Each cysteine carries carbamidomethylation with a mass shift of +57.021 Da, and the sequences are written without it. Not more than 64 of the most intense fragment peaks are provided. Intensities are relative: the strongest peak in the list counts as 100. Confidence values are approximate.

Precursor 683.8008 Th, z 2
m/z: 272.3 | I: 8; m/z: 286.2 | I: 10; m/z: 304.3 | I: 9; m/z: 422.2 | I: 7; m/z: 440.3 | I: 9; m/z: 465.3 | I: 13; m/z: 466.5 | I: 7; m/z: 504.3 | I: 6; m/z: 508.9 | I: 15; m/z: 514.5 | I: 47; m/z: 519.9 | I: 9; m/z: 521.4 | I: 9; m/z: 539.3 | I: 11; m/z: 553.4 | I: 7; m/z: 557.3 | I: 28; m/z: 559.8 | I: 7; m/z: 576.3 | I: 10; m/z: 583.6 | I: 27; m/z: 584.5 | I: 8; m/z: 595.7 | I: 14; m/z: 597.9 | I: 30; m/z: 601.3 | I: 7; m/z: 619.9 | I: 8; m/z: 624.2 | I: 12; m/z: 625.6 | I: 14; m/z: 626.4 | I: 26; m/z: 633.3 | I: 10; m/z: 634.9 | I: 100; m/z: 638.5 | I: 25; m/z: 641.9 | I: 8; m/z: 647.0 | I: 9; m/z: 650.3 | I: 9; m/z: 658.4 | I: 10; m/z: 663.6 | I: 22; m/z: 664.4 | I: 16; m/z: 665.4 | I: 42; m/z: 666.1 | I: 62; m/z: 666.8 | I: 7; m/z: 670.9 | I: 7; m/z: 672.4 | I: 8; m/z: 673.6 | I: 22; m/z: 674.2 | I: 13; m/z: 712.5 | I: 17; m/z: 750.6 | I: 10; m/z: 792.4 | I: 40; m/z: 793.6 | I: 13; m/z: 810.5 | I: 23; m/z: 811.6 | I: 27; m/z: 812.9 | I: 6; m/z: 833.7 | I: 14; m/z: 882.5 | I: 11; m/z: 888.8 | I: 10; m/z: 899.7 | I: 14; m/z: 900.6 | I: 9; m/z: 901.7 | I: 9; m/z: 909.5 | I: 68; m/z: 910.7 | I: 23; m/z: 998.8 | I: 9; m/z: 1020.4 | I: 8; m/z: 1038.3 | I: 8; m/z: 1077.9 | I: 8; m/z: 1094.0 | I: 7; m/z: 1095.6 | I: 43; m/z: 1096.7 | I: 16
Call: N(+0.98)GVGEVES(+79.97)PIER
Confidence: 99%
Modified residues: deamidation on N1 and phosphorylation on S8
Molecular formula: C53H88N15O25P
Calculated mass: 1365.5813 Da
Error: +4.2 ppm
Bond coverage: 8 of 11
Observed mass: 1365.587 Da
Assignments: 304.3 = y2, 514.5 = y4, 810.5 = y6, 909.5 = y7, 519.9 = y8 2+, 1095.6 = y9, 597.9 = y10 2+, 626.4 = y11 2+, 272.3 = b3, 557.3 = b6, 712.5 = y6-H3PO4, 811.6 = y7-H3PO4, 440.3 = b5-H2O, 539.3 = b6-H2O, 658.4 = a7, 634.9 = prec-H3PO4 2+

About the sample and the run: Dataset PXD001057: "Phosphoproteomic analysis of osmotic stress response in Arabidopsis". Sampled organism(s): Arabidopsis thaliana. Sample conditions: strain: Columbia-0; genotype: wild type; time: 10 d growth, 5 min treatment; medium: modified Murashige and Skoog liquid medium with 1% sucrose; extract: soluble fraction, phosphopeptides enriched by TiO2; fraction: SCX fraction 4. Instrument for these spectra: LTQ Orbitrap. Fragment m/z values are accurate only to about 0.5.